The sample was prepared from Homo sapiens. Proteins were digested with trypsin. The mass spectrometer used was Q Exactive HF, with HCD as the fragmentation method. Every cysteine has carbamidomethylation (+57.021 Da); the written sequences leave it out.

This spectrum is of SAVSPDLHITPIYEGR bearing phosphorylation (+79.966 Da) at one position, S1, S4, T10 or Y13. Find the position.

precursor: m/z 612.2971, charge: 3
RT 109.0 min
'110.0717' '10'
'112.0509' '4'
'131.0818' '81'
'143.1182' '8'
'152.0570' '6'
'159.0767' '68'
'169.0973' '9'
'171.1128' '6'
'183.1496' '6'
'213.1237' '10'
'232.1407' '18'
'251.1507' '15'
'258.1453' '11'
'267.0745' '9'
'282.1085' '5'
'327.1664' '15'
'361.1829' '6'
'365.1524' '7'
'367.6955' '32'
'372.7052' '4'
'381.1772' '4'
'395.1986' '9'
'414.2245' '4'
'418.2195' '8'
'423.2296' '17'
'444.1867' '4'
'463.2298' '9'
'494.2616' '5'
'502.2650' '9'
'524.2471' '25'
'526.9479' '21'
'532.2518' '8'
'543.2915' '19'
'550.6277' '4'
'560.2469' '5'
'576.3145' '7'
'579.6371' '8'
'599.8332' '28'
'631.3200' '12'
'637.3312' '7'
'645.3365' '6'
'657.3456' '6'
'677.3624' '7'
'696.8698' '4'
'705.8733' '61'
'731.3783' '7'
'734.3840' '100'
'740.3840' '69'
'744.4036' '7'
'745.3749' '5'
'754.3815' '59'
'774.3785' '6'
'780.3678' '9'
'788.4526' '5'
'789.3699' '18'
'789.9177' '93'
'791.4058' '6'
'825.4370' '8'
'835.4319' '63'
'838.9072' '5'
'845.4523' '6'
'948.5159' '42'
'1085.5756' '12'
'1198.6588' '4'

ion(s): b2 at 159.0767, b3 at 258.1453 and y13^2 at 789.3699 | fits: S4 | does not fit: S1. Placement on S4 fits y12^2 at 705.8733, y7 at 835.4319 and y8 at 948.5159; placement on T10 does not. The site that agrees with y12^2 at 705.8733, y6 at 734.3840 and y7 at 835.4319 is S4 and not Y13. The residue carrying it is S4: SAVS[Phospho]PDLHITPIYEGR.

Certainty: 99%
Ions assigned:
- y2, 232.14
- y3, 361.18
- y4, 524.25
- y5, 637.33
- y6, 734.38
- y6^2, 367.70
- y7, 835.43
- y7^2, 418.22
- y8, 948.52
- y9, 1085.58
- y9^2, 543.29
- y10, 1198.66
- y10^2, 599.83
- y11^2, 657.35
- y12^2, 705.87
- y13^2, 789.37
- y14^2, 838.91
- b2, 159.08
- b3, 258.15
- b8^2, 444.19
- y12-H2O^2, 696.87
- y13-H3PO4^2, 740.38
- y13-H2O^2, 780.37
- y14-H3PO4^2, 789.92
- y15-H3PO4^2, 825.44
- b4-H3PO4, 327.17
- b8-H3PO4^2, 395.20
- b10-H3PO4^2, 502.27
- a2, 131.08
- prec-H3PO4^3, 579.64
- internal AV-CO, 143.12
- internal AV, 171.11
- internal LH, 251.15
- internal VS[Phospho], 267.07
- internal PDLH, 463.23
- internal PDLHI, 576.31
- internal PDLHIT, 677.36
- imm. H, 110.07